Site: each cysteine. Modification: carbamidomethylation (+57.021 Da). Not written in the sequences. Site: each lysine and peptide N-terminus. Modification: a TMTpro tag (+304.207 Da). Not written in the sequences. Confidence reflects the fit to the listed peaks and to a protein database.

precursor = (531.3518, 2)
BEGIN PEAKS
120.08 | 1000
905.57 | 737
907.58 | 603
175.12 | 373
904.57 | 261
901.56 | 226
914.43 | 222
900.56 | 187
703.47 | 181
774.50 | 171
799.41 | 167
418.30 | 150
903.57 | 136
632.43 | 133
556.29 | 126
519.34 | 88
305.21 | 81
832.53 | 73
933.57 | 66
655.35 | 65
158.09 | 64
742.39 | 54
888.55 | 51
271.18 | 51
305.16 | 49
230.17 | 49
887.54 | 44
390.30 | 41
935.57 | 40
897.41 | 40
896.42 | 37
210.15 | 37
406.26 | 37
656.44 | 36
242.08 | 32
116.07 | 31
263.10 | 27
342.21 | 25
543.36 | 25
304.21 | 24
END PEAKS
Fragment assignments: y1 +R (175.12), y5 (543.36), y6 +L (656.44), b1 +T (406.26), b2 +L (519.34), b3 +L (632.43), b4 +A (703.47), b5 +A (774.50), y1-NH3 (158.09), y2-NH3 (271.18), y3-NH3 (342.21), intact tag (305.21)
Candidate sequences: {"TLLAAIR": "confident"}
Modified residues: only the fixed ones
Precursor error: -3.6 ppm
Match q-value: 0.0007
Species: Homo sapiens
Neutral mass: 1060.689 Da
Order not fixed by the main ion series: none

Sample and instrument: Taxon: Homo sapiens. The protease here was trypsin. Acquisition: HCD on Orbitrap Exploris 480.